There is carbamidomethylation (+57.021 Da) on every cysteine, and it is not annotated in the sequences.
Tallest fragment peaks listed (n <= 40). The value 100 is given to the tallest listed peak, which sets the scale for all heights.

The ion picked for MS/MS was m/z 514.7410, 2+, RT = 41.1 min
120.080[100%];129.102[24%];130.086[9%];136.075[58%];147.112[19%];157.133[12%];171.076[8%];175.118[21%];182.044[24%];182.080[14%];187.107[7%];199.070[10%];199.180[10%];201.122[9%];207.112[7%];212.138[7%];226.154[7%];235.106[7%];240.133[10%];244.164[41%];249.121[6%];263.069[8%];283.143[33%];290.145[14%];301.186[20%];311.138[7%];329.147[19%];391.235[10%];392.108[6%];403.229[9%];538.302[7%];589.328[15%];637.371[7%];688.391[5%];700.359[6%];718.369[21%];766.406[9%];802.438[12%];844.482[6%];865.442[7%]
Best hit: N[+0.9840]M[+15.9949]EVFFPK (99%)
Modifications: deamidation on N1 and oxidation on M2; Formula: C48H69N9O14S; Theoretical neutral mass: 1027.4685 Da; Matched intensity: 40%; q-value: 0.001; Protein match: Protein Z-dependent protease inhibitor (SERPINA10, Q9UK55); Residues: 332-339; Neutral mass: 1027.467 Da; Residues the ladder does not order: N1-M2
Fragment matches: 120.080 = immonium F | 129.102 = y1-18 | 130.086 = y1-17 | 147.112 = y1 | 199.070 = b2-64 | 226.154 = y2-18 | 244.164 = y2 | 263.069 = b2 | 391.235 = y3 | 392.108 = b3 | 538.302 = y4 | 637.371 = y5 | 766.406 = y6

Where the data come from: Sample organism: Homo sapiens. Recorded for this sample: material: dental calculus; extract: EDTA demineralization, FASP tryptic digest. The protease here was trypsin. The peptides were measured on Q Exactive HF.